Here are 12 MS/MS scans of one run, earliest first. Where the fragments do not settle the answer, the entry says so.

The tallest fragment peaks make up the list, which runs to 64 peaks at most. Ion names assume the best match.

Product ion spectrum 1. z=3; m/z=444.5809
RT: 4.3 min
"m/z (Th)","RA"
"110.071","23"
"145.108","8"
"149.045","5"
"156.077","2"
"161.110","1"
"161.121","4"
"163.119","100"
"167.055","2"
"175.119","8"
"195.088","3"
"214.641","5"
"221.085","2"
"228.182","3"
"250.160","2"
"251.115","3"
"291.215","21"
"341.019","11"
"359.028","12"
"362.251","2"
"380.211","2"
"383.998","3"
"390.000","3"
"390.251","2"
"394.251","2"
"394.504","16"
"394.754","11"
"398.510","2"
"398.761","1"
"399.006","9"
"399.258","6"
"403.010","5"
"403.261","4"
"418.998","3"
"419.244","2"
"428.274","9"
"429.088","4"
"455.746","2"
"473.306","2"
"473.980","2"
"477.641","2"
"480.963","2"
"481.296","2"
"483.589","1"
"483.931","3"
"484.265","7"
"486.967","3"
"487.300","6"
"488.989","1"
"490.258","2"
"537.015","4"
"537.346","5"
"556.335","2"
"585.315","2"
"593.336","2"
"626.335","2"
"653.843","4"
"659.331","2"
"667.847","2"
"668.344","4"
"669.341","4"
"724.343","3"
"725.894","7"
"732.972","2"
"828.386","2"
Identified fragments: no ion series assigned
Top hit: unknown

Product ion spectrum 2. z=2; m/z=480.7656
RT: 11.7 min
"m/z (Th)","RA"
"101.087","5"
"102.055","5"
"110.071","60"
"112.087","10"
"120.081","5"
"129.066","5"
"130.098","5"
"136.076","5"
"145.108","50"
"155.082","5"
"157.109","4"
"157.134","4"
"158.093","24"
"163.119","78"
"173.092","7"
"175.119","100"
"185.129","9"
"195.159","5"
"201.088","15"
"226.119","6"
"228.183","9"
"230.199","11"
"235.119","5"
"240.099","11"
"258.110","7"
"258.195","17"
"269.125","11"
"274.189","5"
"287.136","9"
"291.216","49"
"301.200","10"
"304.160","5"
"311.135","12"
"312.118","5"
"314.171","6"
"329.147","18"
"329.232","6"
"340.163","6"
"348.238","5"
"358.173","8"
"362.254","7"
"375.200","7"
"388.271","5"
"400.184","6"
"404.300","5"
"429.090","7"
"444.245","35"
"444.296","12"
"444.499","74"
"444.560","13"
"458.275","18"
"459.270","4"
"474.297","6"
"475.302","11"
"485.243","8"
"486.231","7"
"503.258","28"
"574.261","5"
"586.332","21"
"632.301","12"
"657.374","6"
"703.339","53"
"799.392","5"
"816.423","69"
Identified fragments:
m/z 175.119: y1 +R
m/z 304.160: y2 +E
m/z 375.200: y3 +A
m/z 503.258: y4 +Q
m/z 632.301: y5 +E
m/z 703.339: y6 +A
m/z 258.195: b1 +[+144.1021]-L
m/z 329.232: b2 +A
m/z 458.275: b3 +E
m/z 586.332: b4 +Q
m/z 657.374: b5 +A
m/z 157.109: y1-H2O
m/z 158.093: y1-NH3
m/z 287.136: y2-NH3
m/z 358.173: y3-NH3
m/z 485.243: y4-H2O
m/z 486.231: y4-NH3
m/z 230.199: a1
m/z 311.135: internal AEQ-H2O
m/z 329.147: internal AEQ
m/z 400.184: internal AEQA
m/z 102.055: immonium E
m/z 112.087: immonium R-NH3
m/z 145.108: cleaved tag
m/z 459.270: b3 iso1
Top hit: [+144.1021]-LAEQAER
Certainty: highly likely
Mods: an iTRAQ 4-plex tag on the N-terminus
Chemical formula: C37[13C]3H69N12[15N]O14
Calculated mass: 959.5158 Da
Cleavages seen: 6 of 6
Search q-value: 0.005
Order taken from the database: none

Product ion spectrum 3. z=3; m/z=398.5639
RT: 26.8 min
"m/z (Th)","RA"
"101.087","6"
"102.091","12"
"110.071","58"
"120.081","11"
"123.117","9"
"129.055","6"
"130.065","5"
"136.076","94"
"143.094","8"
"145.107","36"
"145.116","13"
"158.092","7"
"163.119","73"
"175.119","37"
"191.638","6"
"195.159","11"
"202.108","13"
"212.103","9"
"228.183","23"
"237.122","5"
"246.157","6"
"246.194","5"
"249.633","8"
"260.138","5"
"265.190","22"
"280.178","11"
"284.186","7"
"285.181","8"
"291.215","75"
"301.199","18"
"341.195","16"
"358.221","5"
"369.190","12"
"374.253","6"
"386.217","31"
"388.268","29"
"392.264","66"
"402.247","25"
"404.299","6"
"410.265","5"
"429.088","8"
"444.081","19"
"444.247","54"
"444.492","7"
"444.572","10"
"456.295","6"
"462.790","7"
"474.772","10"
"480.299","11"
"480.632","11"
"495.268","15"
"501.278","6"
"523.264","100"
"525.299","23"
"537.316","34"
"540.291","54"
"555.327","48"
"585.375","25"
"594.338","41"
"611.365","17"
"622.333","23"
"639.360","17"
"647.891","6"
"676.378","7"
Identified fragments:
m/z 175.119: y1 +R
m/z 402.247: y4 +LGG
m/z 523.264: b3 +[+144.1021]-YSQ
m/z 622.333: b4 +V
m/z 158.092: y1-NH3
m/z 555.327: y6-NH3
m/z 280.178: a1
m/z 495.268: a3
m/z 594.338: a4
m/z 136.076: immonium Y
m/z 145.107: cleaved tag
Top hit: [+144.1021]-YSQVLGLGGR
Certainty: about even

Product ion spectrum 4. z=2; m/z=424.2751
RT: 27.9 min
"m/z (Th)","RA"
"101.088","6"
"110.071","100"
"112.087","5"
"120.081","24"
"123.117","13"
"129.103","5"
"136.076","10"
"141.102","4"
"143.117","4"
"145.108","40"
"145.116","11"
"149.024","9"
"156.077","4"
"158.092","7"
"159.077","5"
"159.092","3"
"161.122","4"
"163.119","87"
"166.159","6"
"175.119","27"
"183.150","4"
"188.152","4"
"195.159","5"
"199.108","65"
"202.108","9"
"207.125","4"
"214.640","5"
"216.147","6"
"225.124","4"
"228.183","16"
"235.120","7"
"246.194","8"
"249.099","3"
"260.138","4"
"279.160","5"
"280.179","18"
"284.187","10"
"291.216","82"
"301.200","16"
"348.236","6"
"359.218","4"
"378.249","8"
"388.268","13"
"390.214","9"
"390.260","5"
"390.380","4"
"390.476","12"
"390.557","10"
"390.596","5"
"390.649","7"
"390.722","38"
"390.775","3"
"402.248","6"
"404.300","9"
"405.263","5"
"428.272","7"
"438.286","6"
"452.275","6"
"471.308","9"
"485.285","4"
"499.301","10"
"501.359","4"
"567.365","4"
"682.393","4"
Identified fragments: no ion series assigned
Top hit: unknown

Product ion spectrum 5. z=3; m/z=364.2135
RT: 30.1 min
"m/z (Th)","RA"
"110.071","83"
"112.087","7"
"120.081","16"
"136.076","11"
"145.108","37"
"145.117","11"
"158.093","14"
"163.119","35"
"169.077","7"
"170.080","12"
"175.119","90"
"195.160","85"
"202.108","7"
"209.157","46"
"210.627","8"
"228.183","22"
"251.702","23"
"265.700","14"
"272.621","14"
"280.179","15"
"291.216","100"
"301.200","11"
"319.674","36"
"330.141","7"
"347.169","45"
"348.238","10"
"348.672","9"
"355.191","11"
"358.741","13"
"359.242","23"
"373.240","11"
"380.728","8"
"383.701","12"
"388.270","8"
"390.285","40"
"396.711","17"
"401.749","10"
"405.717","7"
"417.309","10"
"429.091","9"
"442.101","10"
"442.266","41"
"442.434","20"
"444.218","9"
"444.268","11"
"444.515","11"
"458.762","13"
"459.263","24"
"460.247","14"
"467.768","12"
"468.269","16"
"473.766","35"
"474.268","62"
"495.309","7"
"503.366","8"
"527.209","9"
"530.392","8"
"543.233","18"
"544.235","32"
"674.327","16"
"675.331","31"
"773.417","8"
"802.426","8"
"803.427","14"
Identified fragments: no ion series assigned
Top hit: no confident match

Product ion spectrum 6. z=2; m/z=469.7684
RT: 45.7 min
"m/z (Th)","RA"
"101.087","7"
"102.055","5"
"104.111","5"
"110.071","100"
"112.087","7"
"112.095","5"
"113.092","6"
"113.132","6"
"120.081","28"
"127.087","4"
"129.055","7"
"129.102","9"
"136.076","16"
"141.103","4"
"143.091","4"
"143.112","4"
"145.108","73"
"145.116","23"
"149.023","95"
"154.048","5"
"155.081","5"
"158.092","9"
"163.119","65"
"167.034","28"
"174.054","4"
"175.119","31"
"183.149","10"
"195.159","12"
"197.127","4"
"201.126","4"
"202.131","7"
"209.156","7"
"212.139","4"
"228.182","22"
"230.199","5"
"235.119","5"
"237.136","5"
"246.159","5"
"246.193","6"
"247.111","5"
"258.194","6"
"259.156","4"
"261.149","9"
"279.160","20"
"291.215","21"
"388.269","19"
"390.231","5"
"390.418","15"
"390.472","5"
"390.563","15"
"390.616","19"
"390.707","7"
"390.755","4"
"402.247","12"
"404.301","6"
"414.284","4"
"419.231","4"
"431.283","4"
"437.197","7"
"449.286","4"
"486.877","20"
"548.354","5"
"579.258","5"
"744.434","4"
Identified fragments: no ion series assigned
Top hit: no confident match

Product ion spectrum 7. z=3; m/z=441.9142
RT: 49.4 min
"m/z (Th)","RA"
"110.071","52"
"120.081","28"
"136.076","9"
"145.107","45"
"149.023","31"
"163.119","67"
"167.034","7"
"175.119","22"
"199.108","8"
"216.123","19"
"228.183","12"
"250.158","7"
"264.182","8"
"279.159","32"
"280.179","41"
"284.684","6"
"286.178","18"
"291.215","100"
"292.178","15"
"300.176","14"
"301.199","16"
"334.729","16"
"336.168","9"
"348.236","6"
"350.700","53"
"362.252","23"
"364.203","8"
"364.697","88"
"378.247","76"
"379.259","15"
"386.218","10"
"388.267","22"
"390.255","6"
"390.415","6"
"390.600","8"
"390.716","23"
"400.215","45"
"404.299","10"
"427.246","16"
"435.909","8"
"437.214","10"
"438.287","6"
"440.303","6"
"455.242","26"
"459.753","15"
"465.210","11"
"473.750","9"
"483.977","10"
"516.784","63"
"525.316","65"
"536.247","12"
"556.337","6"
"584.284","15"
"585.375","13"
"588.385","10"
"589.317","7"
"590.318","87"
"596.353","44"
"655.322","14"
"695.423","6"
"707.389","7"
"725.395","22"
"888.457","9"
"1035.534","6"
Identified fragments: no ion series assigned
Top hit: no peptide assigned

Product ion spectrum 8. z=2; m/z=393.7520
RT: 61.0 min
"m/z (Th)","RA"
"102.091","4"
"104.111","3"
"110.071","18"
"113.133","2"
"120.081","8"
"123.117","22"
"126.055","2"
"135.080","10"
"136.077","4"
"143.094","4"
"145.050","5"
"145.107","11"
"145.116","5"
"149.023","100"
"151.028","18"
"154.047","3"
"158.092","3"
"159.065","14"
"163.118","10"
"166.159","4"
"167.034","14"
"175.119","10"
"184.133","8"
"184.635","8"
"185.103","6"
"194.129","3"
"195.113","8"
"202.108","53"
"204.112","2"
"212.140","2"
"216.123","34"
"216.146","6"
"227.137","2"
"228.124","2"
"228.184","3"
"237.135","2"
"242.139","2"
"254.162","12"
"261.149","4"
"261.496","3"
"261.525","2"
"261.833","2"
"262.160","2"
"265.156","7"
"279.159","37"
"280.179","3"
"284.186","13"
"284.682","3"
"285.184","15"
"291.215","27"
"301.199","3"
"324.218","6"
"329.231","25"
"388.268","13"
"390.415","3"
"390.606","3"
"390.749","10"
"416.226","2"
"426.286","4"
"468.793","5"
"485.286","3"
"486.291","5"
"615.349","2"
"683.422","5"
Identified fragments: no ion series assigned
Top hit: unidentified

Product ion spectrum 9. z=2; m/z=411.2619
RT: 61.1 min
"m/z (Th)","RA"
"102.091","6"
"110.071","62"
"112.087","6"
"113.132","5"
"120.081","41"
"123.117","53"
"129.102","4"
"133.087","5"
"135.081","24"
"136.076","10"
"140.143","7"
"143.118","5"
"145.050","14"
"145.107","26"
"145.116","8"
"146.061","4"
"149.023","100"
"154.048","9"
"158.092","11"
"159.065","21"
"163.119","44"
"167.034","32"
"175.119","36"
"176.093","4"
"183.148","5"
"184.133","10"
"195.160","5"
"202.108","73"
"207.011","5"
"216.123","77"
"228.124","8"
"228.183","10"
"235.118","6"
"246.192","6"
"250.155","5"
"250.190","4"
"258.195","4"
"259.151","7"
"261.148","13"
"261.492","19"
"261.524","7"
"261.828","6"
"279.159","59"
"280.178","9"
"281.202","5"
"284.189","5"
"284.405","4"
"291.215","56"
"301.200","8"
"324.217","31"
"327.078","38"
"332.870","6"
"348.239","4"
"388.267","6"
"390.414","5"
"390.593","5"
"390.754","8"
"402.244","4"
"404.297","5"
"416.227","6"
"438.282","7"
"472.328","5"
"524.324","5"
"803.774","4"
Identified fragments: no ion series assigned
Top hit: no confident match

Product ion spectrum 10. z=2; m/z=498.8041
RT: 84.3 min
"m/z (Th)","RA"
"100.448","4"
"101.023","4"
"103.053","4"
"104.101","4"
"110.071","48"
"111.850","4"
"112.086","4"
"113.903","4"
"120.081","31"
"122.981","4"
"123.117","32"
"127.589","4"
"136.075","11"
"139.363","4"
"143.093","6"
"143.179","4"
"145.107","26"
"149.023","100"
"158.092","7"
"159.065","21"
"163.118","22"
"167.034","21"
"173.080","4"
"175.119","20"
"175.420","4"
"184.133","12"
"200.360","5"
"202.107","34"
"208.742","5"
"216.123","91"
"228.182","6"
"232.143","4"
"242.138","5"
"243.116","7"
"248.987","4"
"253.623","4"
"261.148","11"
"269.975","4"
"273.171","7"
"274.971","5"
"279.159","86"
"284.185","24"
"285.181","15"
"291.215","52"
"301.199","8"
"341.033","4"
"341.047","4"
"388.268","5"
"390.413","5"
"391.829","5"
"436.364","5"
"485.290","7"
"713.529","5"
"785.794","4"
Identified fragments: no ion series assigned
Top hit: unidentified

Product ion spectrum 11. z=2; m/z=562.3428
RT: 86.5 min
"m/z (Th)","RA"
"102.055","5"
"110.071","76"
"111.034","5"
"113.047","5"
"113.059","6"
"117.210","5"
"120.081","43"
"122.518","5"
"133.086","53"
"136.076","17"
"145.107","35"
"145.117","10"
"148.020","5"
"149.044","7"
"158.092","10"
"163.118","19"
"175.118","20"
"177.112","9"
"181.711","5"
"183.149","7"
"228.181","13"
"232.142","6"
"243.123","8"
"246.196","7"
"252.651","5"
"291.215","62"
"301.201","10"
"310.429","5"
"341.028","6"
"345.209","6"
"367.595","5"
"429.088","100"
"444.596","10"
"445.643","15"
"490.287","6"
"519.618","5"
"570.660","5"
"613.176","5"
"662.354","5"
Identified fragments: no ion series assigned
Top hit: unassigned

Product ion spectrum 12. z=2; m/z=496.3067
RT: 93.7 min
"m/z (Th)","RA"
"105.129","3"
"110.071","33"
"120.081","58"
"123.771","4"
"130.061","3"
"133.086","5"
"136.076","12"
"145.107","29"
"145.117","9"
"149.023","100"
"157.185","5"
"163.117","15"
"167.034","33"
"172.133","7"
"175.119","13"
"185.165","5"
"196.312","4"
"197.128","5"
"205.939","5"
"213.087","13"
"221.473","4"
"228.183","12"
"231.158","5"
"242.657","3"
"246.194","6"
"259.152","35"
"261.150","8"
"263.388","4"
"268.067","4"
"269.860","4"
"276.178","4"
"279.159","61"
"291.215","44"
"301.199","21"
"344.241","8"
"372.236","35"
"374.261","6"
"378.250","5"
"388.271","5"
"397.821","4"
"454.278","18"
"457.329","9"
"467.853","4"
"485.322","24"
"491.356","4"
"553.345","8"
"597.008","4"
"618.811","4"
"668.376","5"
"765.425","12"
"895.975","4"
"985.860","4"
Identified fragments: no ion series assigned
Top hit: unassigned

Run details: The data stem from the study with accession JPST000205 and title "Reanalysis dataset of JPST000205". Sample organism: Homo sapiens. Quantitative proteomics comparing a metastatic clone of the colorectal cancer cell line HCT116 with its non-metastatic parent clone. Samples were iTRAQ 4-plex labelled (metastatic: 116/117. iTRAQ 4-plex labelled peptides from HCT116 clones, SCX fractionation, reversed-phase LC-MS/MS on LTQ Orbitrap Velos with HCD (and CID) fragmentation. Recorded for this sample: strain: HCT116; material: cells; health: colorectal cancer; itraq mix: metastatic clone (116, 117) vs non-metastatic parent clone (114, 115). The digest was prepared with trypsin. Instrument: LTQ Orbitrap Velos.